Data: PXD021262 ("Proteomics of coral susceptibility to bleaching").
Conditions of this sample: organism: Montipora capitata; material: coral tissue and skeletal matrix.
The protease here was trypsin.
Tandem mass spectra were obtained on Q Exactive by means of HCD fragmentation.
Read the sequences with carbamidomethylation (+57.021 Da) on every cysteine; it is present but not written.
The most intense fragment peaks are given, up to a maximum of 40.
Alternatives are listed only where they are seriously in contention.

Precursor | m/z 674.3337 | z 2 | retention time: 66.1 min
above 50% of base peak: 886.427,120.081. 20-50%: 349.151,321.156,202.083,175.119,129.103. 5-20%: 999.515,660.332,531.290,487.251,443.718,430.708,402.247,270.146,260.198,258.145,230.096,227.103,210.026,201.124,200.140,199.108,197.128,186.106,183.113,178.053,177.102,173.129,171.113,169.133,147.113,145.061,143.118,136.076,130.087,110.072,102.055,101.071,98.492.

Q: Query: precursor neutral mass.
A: From (m/z − 1.00728) × 2 we get 1346.653 Da.

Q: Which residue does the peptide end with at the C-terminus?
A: Arginine [R].

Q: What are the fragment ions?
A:
  175.119 y1
  402.247 y3
  531.290 y4
  660.332 y5
  886.427 y7
  443.718 y7++
  999.515 y8
  145.061 b2
  202.083 b3
  349.151 b4
  321.156 a4
  199.108 int(PE-CO)
  227.103 int(PE)
  102.055 imm. E
  120.081 imm. F

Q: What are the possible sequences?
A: {"SGGFIPEEENLR": 0.99}

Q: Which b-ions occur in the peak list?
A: b2, b3 and b4.